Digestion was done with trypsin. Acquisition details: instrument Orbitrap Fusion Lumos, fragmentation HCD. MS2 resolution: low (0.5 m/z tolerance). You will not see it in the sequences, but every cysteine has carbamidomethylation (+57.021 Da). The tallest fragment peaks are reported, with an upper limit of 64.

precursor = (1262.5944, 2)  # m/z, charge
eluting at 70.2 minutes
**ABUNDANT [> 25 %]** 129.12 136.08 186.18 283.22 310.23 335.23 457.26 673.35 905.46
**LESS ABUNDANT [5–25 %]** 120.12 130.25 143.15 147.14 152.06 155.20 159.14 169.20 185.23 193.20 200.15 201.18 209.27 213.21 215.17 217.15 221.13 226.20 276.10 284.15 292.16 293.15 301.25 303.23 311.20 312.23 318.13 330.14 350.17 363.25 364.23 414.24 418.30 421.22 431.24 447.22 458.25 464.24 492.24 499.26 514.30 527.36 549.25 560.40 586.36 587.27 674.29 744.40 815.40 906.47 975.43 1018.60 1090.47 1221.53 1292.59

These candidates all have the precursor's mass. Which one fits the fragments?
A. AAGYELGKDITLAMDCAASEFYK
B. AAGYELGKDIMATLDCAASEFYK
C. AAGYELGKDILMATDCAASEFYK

The answer is A. b and y ions with a match: 18 for A, 15 for B and 15 for C.

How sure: high, 99%
Assignments:
120.12 → immonium F
129.12 → y(1)-H2O
136.08 → immonium Y
143.15 → b(2)
147.14 → y(1)
200.15 → b(3)
292.16 → y(2)-H2O
293.15 → y(2)-NH3
310.23 → y(2)
335.23 → a(4)
363.25 → b(4)
457.26 → y(3)
464.24 → a(5)
492.24 → b(5)
586.36 → y(4)
673.35 → y(5)
674.29 → y(5) iso1
744.40 → y(6)
815.40 → y(7)
905.46 → b(9)
906.47 → b(9) iso1
975.43 → y(8)
1018.60 → b(10)
1090.47 → y(9)
1221.53 → y(10)
1292.59 → y(11)